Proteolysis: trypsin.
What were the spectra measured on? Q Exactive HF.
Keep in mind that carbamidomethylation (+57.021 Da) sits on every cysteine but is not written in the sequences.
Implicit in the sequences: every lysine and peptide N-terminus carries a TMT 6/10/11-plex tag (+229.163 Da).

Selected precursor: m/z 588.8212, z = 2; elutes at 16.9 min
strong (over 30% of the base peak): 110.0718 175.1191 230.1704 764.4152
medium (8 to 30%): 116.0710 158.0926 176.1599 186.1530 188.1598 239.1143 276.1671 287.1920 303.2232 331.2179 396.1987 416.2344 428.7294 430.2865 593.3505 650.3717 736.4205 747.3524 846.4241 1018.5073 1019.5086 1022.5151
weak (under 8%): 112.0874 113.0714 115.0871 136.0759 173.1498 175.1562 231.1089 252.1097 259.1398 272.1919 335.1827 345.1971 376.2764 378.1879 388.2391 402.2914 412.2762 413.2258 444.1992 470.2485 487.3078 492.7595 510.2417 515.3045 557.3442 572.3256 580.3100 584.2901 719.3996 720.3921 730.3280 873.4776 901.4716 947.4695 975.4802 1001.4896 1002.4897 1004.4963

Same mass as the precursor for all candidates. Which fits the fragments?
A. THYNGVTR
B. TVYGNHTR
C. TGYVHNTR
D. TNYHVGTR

The answer is B, TVYGNHTR.

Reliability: 0.99
Matched peaks:
230.1704  intact tag
110.0718  immonium H
175.1191  y1
764.4152  b5
331.2179  b1
430.2865  b2
650.3717  b4
158.0926  y1-NH3
736.4205  a5
303.2232  a1
747.3524  y6
593.3505  b3
276.1671  y2
396.1987  y3-NH3
846.4241  y7
239.1143  internal HT
402.2914  a2
112.0874  immonium R-NH3
510.2417  y4-NH3
136.0759  immonium Y
584.2901  y5
259.1398  y2-NH3
252.1097  internal NH
580.3100  p-NH3(2+)
413.2258  y3
492.7595  b7-H2O(2+)
873.4776  a6
730.3280  y6-NH3
901.4716  b6
412.2762  b2-H2O